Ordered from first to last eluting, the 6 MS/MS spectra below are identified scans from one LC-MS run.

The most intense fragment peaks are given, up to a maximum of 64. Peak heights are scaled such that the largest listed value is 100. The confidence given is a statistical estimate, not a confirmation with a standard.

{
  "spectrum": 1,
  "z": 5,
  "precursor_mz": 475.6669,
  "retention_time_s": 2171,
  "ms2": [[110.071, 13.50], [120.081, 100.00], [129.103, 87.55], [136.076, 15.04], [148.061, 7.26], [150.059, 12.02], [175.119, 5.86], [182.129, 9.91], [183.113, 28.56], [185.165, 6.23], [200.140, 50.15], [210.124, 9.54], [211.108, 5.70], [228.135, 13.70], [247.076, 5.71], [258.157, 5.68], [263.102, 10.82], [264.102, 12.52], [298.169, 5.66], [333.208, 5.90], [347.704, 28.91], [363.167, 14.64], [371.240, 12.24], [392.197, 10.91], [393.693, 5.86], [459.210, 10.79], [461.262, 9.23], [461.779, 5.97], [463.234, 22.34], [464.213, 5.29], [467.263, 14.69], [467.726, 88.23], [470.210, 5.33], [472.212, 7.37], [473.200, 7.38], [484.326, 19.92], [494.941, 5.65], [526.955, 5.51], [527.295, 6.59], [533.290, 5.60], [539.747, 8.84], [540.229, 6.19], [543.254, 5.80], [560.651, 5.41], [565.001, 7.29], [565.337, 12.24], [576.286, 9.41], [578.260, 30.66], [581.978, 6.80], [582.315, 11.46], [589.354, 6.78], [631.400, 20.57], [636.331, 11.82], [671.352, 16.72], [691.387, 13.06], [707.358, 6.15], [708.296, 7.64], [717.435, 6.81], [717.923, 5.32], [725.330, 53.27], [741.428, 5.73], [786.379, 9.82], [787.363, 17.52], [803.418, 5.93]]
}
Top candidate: TRILFFNTPKKM[Oxidation]TDYAKKR, 0.90
Theoretical neutral mass: 2373.2991 Da | Explained intensity: 25% | Measured neutral mass: 2373.298 Da
Explained peaks: 120.08 = imm. F | 136.08 = imm. Y | 175.12 = y1 | 258.16 = b2 | 333.21 = y5(2+) | 363.17 = internal FNT | 371.24 = b3 | 461.26 = y11(3+) | 484.33 = b4 | 494.94 = y12(3+) | 581.98 = y14(3+) | 582.32 = y14(3+)+i | 631.40 = b5 | 691.39 = y11(2+)

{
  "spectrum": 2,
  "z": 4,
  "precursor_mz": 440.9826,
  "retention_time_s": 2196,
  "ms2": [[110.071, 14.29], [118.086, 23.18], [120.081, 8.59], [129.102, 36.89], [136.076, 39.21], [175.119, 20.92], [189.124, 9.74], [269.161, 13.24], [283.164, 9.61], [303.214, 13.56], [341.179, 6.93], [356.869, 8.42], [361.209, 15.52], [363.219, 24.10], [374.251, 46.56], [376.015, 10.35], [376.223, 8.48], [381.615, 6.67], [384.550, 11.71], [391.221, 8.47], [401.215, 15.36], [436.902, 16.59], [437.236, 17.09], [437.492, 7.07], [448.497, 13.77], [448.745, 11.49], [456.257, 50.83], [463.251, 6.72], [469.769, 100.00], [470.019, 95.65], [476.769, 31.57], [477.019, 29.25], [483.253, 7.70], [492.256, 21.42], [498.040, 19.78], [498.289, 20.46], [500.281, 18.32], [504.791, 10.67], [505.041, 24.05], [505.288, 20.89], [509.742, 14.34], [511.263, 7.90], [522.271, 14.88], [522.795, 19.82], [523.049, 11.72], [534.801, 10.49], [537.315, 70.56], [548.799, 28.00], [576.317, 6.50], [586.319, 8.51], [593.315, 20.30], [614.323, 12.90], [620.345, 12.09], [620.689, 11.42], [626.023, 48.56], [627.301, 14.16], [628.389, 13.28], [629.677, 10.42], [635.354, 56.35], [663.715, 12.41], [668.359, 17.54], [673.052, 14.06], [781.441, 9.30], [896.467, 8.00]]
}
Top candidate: LYMIEKSYDIMAKR, 0.85
Theoretical neutral mass: 1759.9001 Da | Explained intensity: 15% | Measured neutral mass: 1759.901 Da
Explained peaks: 136.08 = imm. Y | 175.12 = y1 | 303.21 = y2 | 374.25 = y3 | 483.25 = y8-H2O(2+) | 492.26 = y8(2+) | 505.29 = y4 | 668.36 = y11-H2O(2+) | 896.47 = y7

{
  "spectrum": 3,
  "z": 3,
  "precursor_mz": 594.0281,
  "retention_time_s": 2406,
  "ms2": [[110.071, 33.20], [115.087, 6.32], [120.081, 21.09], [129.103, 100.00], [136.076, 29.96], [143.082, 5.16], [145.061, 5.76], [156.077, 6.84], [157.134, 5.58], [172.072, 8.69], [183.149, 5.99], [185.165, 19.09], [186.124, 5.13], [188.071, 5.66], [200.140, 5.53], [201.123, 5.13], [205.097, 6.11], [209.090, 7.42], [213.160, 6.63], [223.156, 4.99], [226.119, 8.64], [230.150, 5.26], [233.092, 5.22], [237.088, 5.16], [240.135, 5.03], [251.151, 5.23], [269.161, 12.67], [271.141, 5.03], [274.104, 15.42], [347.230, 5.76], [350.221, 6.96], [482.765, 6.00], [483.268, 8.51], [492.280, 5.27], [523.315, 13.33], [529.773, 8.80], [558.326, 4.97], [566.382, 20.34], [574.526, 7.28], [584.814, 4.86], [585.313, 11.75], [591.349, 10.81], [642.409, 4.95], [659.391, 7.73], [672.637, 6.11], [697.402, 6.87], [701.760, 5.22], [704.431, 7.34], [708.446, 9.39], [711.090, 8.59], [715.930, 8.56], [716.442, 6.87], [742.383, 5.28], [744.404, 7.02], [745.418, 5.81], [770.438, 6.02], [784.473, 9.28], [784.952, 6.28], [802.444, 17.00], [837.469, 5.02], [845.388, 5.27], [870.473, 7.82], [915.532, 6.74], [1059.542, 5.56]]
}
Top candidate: IVHIIEKDKITTRTL, 0.90
Theoretical neutral mass: 1779.0618 Da | Explained intensity: 20% | Measured neutral mass: 1779.062 Da
Explained peaks: 110.07 = imm. H | 185.17 = a2 | 186.12 = y3-H2O(2+) | 213.16 = b2 | 350.22 = b3 | 523.32 = y13(3+) | 591.35 = y5 | 659.39 = y11(2+) | 704.43 = y6 | 715.93 = y12(2+) | 784.47 = y13(2+)

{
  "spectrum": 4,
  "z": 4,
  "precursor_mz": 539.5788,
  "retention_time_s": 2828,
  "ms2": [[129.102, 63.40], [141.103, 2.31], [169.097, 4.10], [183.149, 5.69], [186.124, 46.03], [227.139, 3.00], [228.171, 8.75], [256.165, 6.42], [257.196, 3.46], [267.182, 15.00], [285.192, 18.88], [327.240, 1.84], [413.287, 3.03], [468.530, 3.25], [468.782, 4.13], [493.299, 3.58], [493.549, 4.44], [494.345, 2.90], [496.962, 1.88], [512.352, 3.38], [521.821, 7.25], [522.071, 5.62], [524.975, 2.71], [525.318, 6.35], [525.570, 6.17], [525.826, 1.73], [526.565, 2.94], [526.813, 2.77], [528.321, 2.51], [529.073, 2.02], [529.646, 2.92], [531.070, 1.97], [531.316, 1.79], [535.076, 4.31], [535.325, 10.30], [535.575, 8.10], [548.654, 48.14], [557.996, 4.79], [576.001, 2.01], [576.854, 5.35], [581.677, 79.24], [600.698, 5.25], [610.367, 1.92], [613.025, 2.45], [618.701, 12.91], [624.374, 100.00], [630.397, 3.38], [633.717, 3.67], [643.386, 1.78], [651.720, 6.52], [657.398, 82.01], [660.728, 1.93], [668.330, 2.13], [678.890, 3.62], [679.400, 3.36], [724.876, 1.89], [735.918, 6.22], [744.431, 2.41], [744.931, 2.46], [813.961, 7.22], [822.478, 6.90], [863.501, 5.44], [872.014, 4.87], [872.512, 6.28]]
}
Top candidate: GKVKVGVNGFGRIGRLVTRAA, 0.90
Theoretical neutral mass: 2154.2862 Da | Explained intensity: 75% | Measured neutral mass: 2154.286 Da
Explained peaks: 169.10 = b2-NH3 | 186.12 = b2 | 228.17 = internal KV | 256.17 = internal VGV | 257.20 = a3 | 267.18 = b3-H2O | 285.19 = b3 | 327.24 = internal VKV | 413.29 = b4 | 468.53 = y18(4+) | 468.78 = y18(4+)+i | 493.30 = y19(4+) | 493.55 = y19(4+)+i | 494.35 = b5-H2O | 512.35 = b5 | 529.65 = y15(3+) | 535.08 = precursor-H2O(4+) | 535.33 = precursor-NH3(4+) | 535.58 = precursor-NH3(4+)+i | 548.65 = y16(3+) | 576.85 = y11-NH3(2+) | 581.68 = y17(3+) | 624.37 = y18(3+) | 630.40 = y6 | 657.40 = y19(3+) | 678.89 = y13-NH3(2+) | 735.92 = y14-NH3(2+) | 744.43 = y14(2+) | 744.93 = y14(2+)+i | 813.96 = y16-NH3(2+) | 822.48 = y16(2+) | 863.50 = y17-NH3(2+) | 872.01 = y17(2+) | 872.51 = y17(2+)+i

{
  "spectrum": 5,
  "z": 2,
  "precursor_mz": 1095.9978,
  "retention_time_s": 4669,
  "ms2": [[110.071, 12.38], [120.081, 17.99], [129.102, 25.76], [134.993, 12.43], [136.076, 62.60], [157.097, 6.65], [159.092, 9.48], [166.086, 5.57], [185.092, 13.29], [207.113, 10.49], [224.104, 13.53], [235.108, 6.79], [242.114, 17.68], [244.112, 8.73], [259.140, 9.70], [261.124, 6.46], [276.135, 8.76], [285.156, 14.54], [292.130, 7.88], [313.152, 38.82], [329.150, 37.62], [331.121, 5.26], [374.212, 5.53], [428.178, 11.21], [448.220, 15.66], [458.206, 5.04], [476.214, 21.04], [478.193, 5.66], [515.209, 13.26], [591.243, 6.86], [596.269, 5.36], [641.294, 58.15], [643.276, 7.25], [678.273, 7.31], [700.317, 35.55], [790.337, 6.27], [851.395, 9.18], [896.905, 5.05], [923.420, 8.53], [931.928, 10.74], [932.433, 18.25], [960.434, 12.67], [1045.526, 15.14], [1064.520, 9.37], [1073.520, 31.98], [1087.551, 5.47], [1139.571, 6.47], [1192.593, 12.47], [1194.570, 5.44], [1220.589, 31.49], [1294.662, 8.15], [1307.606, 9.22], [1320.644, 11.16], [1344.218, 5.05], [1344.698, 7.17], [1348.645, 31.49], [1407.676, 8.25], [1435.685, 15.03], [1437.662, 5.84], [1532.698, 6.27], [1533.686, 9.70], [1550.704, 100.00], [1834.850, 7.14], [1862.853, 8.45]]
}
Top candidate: GWNEGRPYLFQSDPSGAYF, 0.99
Theoretical neutral mass: 2189.9807 Da | Explained intensity: 76% | Measured neutral mass: 2189.981 Da
Explained peaks: 120.08 = imm. F | 136.08 = imm. Y | 157.10 = internal PS-CO | 159.09 = imm. W | 166.09 = y1 | 185.09 = internal PS | 207.11 = internal AY-CO | 224.10 = internal PSG-H2O | 235.11 = internal AY | 242.11 = internal PSG | 244.11 = b2 | 261.12 = internal PY | 276.14 = internal FQ | 292.13 = internal GAY | 313.15 = internal PSGA | 329.15 = y2 | 428.18 = internal QSDP | 476.21 = internal PSGAY | 478.19 = internal FQSD | 641.29 = y6 | 700.32 = b6 | 923.42 = b17-NH3(2+) | 931.93 = b17(2+) | 932.43 = a8 | 960.43 = b8 | 1045.53 = a9 | 1073.52 = b9 | 1192.59 = a10 | 1220.59 = b10 | 1320.64 = a11 | 1348.65 = b11 | 1407.68 = a12 | 1435.69 = b12 | 1532.70 = b13-H2O | 1533.69 = b13-NH3 | 1550.70 = b13 | 1834.85 = a17 | 1862.85 = b17

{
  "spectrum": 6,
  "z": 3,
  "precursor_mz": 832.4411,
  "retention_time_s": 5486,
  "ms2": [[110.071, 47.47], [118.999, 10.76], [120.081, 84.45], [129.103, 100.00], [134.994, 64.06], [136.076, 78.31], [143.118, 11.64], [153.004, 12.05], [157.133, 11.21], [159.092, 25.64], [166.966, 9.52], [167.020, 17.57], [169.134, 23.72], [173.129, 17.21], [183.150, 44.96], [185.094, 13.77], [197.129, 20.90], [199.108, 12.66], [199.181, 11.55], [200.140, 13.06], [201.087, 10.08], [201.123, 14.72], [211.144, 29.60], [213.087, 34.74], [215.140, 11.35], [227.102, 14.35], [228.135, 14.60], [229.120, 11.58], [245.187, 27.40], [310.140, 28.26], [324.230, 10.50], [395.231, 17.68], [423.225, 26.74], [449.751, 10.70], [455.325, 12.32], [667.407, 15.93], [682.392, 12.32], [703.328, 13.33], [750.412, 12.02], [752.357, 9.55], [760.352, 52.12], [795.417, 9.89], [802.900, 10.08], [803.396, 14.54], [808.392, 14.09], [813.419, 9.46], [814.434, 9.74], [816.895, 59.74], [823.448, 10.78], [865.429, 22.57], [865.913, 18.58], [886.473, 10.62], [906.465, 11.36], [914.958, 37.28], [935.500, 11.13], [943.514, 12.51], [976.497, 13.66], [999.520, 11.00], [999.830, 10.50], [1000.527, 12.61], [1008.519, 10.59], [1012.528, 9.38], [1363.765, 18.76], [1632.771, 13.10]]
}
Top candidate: NIHDLTQIHSDMNLPVPDPILL, 0.90
Theoretical neutral mass: 2494.2890 Da | Explained intensity: 30% | Measured neutral mass: 2494.301 Da
Explained peaks: 110.07 = imm. H | 200.14 = a2 | 228.14 = b2 | 245.19 = y2 | 310.14 = internal PDP | 324.23 = internal PIL | 423.23 = internal PDPI | 455.33 = y4 | 667.41 = y6 | 703.33 = b12(2+) | 760.35 = b13(2+) | 808.39 = b14-NH3(2+) | 816.90 = b14(2+) | 865.43 = b15(2+) | 914.96 = b16(2+) | 935.50 = b8 | 1632.77 = b14

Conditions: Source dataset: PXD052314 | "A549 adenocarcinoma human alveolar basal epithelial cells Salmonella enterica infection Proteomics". Organisms in this study: Escherichia coli and Homo sapiens. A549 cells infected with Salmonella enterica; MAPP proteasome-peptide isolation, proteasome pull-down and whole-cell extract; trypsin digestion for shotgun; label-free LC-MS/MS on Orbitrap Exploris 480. Measurement was carried out with no protease digestion. The instrument in this experiment was Orbitrap Exploris 480; ions were fragmented by HCD.